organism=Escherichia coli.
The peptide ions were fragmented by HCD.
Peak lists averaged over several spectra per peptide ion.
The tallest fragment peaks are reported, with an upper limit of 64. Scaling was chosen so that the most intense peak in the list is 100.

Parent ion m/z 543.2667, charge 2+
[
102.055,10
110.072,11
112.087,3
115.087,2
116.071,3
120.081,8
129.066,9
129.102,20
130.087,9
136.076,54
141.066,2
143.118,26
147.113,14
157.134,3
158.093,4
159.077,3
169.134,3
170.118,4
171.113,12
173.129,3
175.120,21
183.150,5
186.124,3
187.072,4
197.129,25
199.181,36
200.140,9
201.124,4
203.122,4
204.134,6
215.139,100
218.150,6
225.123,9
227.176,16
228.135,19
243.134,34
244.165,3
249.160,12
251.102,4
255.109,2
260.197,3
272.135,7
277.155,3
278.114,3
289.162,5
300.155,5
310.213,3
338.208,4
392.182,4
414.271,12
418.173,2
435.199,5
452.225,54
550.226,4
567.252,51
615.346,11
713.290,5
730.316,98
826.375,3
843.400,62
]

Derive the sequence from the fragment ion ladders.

The neutral mass of the precursor (m/z 543.2667, 2+) is 1084.519 Da.

With water plus a proton (19.018) as the starting point, the y ladder from the C-terminus reads:
y1 175.120: +156.102 = R
y2 289.162: +114.042 = N
y3 452.225: +163.063 = Y
y4 567.252: +115.027 = D
y5 730.316: +163.064 = Y
y6 843.400: +113.084 = L/I
Whole peptide (MH+) minus the last y ion: 242.13 = a gap consistent with E + L/I, or K + N

That gives [gap 242.13]LYDYNR; these steps do not settle the rest. Each L may be isoleucine.

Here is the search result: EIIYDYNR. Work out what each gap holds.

- EI: calculated 242.127, observed 242.13
Whole peptide: calculated 1084.519 Da, measured 1084.519.

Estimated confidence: confident
Annotated peaks:
a1+ 102.055
imm(R-NH3) 112.087
imm(Y) 136.076
y1-NH3+ 158.093
y1+ 175.120
int. II-CO 199.181
a2+ 215.139
b2-H2O+ 225.123
int. II 227.176
b2+ 243.134
int. IY-CO 249.160
y2-NH3+ 272.135
int. IY 277.155
int. YN 278.114
y2+ 289.162
b3-H2O+ 338.208
int. IYD 392.182
y3-NH3+ 435.199
y3+ 452.225
y4-NH3+ 550.226
y4+ 567.252
y5-NH3+ 713.290
y5+ 730.316
y6-NH3+ 826.375
y6+ 843.400